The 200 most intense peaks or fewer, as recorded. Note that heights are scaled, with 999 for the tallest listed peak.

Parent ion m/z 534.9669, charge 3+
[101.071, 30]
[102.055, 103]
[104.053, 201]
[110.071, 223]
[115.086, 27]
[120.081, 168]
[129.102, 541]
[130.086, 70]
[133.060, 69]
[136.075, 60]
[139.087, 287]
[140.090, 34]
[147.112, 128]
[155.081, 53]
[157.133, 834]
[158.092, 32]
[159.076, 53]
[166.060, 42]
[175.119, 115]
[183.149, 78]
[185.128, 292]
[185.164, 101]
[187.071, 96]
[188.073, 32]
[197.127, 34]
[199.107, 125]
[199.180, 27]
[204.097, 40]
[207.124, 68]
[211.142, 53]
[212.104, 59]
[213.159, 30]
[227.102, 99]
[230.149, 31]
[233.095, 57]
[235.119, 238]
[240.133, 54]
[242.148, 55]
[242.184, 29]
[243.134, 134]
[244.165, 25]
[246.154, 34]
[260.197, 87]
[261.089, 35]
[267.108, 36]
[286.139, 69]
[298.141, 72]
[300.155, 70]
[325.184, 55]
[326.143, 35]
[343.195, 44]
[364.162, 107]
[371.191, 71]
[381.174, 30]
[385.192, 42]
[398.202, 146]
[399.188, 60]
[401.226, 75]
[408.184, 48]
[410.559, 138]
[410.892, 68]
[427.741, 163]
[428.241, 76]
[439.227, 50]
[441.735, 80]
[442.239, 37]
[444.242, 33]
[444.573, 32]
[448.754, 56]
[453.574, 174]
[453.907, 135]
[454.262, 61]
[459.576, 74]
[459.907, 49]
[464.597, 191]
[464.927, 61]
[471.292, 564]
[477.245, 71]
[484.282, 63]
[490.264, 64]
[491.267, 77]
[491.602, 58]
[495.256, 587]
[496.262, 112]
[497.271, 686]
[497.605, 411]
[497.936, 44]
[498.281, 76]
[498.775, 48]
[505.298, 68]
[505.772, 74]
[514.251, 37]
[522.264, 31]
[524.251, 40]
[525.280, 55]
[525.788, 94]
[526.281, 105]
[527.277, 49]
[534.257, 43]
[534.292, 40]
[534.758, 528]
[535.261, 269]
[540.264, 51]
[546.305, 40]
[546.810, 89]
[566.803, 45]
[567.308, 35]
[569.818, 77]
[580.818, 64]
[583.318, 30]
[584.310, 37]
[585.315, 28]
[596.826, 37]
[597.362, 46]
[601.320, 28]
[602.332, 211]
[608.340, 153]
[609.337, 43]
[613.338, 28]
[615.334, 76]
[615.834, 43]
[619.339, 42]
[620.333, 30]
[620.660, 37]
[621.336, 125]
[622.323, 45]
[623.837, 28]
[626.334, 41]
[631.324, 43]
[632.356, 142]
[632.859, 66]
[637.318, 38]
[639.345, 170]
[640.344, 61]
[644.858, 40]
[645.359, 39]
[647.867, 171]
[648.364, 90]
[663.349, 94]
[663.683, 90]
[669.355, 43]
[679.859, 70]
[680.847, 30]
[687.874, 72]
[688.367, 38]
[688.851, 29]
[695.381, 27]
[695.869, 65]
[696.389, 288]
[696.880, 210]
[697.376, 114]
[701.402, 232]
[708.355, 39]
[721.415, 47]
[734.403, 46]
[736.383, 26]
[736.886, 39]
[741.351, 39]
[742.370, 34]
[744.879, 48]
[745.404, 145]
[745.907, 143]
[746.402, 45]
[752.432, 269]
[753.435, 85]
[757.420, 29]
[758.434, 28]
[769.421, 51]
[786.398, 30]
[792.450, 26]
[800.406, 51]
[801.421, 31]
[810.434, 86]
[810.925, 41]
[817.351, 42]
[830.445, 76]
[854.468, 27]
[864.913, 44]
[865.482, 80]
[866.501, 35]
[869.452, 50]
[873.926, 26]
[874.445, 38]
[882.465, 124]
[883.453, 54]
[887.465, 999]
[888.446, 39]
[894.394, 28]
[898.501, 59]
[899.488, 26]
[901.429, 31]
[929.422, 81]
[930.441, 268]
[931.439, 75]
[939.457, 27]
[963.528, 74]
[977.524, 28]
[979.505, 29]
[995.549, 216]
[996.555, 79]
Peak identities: 398.202 (y3 +HEL), 495.256 (y4 +P), 608.340 (y5 +I), 721.415 (y6 +I), 792.450 (y7 +A), 963.528 (y9 +GN), 546.305 (y10^2 +K), 596.826 (y11^2 +T), 632.356 (y12^2 +A), 696.880 (y13^2 +E), 745.404 (y14^2 +P), 497.271 (y14^3), 211.142 (b2 +IP), 882.465 (b9), 441.735 (b9^2), 995.549 (b10 +I), 498.281 (b10^2), 736.383 (b14^2), 243.134 (y2-H2O), 477.245 (y4-H2O), 623.837 (y12-NH3^2), 687.874 (y13-H2O^2), 688.367 (y13-NH3^2), 736.886 (y14-NH3^2), 977.524 (b10-H2O), 183.149 (a2), 854.468 (a9), 102.055 (imm E), 110.071 (imm H), 442.239 (b9^2 iso1), 496.262 (y4 iso1), 497.605 (y14^3 iso1), 497.936 (y14^3 iso2), 632.859 (y12^2 iso1), 697.376 (y13^2 iso1), 745.907 (y14^2 iso1), 996.555 (b10 iso1)
Call: IPEATKGNAIIPHEL
Est. probability: 99%
Not ruled out: none
PTMs: none; Monoisotopic mass: 1601.8777 Da; Intensity explained: 24%; Cleavages seen: 12 of 14; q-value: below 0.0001; Source protein: 2-alkenal reductase (Amuc_0810, B2UQA8); Location: 473-487; Protein's organism: Akkermansia muciniphila; Precursor neutral mass: 1601.879 Da

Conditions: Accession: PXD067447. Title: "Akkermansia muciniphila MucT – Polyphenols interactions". Sample organism: Akkermansia muciniphila ATCC BAA-835. Proteins were digested with trypsin. MS2 spectra: HCD, acquired on Orbitrap Exploris 480.